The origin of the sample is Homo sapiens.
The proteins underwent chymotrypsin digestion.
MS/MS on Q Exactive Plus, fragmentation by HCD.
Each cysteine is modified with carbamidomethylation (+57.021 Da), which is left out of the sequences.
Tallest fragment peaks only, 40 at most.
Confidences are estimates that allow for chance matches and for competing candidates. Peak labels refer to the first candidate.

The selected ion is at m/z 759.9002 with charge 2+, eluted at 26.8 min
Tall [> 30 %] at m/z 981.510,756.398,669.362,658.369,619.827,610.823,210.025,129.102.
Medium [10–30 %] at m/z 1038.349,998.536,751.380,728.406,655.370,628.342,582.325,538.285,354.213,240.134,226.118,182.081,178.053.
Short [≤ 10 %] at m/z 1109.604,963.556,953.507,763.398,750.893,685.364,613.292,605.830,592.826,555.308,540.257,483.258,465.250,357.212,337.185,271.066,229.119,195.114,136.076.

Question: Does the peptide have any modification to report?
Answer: None.

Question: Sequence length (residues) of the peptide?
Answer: 14 amino acid residues.

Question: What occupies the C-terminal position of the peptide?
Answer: It is tyrosine (Y).

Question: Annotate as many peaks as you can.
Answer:
182.08 y1
538.29 y4
763.40 y6
628.34 b6
685.36 b7
756.40 b8
981.51 b10
1109.60 b11
555.31 b11 2+
619.83 b12 2+
669.36 b13 2+
610.82 b12-H2O 2+
728.41 a8
750.89 parent-H2O 2+
751.38 parent-NH3 2+
226.12 int. PQ
229.12 int. EV
354.21 int. PQK
357.21 int. KEV
483.26 int. PQKE
582.33 int. PQKEV
136.08 imm(Y)

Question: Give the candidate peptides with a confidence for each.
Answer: AIRSAEGAPQKEVY, firm, 99%